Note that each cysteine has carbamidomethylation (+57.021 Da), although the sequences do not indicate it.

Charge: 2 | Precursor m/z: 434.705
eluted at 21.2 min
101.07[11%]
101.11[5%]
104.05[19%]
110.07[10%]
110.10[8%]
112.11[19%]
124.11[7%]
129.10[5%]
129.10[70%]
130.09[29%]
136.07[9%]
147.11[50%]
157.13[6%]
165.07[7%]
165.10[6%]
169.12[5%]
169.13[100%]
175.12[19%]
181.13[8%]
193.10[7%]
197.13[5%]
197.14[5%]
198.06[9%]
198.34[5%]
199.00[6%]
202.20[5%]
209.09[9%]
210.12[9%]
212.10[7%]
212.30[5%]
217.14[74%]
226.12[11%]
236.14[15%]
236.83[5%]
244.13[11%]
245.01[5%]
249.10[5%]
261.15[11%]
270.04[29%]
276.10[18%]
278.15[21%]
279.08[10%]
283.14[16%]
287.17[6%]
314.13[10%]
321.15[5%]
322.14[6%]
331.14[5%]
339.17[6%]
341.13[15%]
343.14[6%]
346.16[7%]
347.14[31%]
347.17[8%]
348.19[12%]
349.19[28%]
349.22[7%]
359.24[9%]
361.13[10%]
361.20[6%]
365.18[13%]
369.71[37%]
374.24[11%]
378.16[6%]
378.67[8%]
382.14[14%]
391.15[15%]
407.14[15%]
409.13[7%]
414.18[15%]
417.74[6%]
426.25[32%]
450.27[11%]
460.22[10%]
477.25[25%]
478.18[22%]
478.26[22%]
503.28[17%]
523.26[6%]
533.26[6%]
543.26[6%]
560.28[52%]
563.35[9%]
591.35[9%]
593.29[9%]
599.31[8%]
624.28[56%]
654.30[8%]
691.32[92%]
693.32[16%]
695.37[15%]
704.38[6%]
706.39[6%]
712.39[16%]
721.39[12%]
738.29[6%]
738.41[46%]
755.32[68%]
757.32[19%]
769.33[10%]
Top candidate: IMM(+15.99)QAMK
Posterior probability: 0.99
Other contenders: none close
Modifications: oxidation on M3; Elemental formula: C35H65N9O10S3; Calculated monoisotopic mass: 867.4017 Da; Share of listed intensity explained: 43%; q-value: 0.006; Protein: Candidate bifunctional family GT51 beta-glycosyltransferase/PBP transpeptidase (Candidate murein polymerase) Glycosyltransferase family 51 (Fjoh_0889, A5FLJ8); Neutral mass: 867.395 Da; Residues the ladder does not order: none
Peak identities: y1 +K = 147.11 | y2 +M = 278.15 | y3 +A = 349.19 | y4 +Q = 477.25 | y5 +M(+15.99) = 624.28 | y6 +M = 755.32 | y6++ = 378.16 | y1-H2O = 129.10 | y1-NH3 = 130.09 | y4-NH3 = 460.22 | y5-CH4SO = 560.28 | y6-CH4SO = 691.32 | y6-NH3 = 738.29 | y6-CH4SO++ = 346.16 | a2 = 217.14 | int. QAM = 331.14 | int. M(+15.99)QA = 347.14 | int. MM(+15.99)Q = 407.14 | int. MM(+15.99)QA = 478.18 | imm(Q) = 101.07 | imm(K) = 101.11 | imm(M) = 104.05

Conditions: The sample under study is from Flavobacterium johnsoniae UW101. Sample conditions: strain: UW101; material: soluble fraction; extract: SDS-PAGE gel bands, trypsin digest. Protein cleavage by trypsin. The spectra were recorded on Orbitrap Fusion Lumos.